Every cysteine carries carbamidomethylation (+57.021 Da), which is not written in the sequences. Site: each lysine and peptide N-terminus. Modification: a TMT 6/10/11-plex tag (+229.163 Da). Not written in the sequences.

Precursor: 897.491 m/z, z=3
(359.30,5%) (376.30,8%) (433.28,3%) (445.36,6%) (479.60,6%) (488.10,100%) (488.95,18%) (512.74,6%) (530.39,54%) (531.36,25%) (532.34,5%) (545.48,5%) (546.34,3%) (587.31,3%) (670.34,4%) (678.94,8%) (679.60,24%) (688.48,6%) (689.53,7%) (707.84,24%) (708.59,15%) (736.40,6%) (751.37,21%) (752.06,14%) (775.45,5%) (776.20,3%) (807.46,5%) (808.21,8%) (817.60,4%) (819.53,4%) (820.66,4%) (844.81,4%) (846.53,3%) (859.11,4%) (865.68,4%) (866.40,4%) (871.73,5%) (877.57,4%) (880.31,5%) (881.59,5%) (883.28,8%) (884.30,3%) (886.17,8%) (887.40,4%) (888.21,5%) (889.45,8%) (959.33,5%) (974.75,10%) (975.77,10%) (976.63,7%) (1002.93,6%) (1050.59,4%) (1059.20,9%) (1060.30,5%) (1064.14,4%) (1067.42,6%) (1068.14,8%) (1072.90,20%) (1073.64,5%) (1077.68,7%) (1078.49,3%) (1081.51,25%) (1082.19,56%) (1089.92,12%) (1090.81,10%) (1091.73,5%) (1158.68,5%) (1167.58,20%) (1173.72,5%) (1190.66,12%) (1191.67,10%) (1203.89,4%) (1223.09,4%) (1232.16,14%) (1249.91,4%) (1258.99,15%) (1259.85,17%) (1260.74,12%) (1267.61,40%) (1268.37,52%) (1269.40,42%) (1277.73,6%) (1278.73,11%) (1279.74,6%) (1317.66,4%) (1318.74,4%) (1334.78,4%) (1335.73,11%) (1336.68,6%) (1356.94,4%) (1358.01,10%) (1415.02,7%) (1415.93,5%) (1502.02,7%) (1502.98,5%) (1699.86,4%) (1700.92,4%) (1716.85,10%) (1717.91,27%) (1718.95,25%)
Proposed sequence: EGNGTSNSTLSGPGLDSKPGK - 99%
Theoretical neutral mass: 2689.4491 Da; Bonds covered: 12 of 20; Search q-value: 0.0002; Observed mass: 2689.451 Da; Residues the ladder does not order: E1-T5, S8-T9, G14-L15, S17-P19
Ion assignments: y1+ 376.30 | y2+ 433.28 | y5+ 974.75 | y5++ 488.10 | y6+ 1089.92 | y6++ 545.48 | y8+ 1259.85 | y9+ 1356.94 | y9++ 678.94 | y11++ 751.37 | y12++ 807.46 | b5+ 688.48 | b6+ 775.45 | b7+ 889.45 | b9+ 1077.68 | b10+ 1190.66 | b11+ 1277.73 | b12+ 1334.78 | b16+ 1716.85 | b16++ 859.11 | b12-NH3+ 1317.66 | b16-NH3+ 1699.86 | y3+ or b3+ 530.39 | y10++ or b13-H2O++ 707.84 | y18++ or b18++ 1081.51 | b9+ isotope 1078.49 | y6+ isotope 1090.81 | b10+ isotope 1191.67 | y8+ isotope 1260.74 | b12-NH3+ isotope 1318.74 | b16-NH3+ isotope 1700.92

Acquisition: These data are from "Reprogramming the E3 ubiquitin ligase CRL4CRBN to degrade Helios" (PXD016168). The sample derives from Homo sapiens. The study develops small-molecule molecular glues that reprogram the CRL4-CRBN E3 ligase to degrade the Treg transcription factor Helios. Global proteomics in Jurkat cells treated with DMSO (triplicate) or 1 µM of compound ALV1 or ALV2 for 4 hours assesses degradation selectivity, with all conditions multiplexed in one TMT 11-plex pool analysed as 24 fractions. Recorded for this sample: run type: fraction series; strain: Jurkat; material: cells; health: T-cell acute lymphoblastic leukemia cell line; time: 4 hours; tmt channels: vehicle (DMSO) x3, ALV1 1 µM, ALV2 1 µM; fraction: 20. Digestion: trypsin. Spectra were recorded on Orbitrap Fusion Lumos using CID fragmentation. MS2 resolution: low (0.5 m/z tolerance).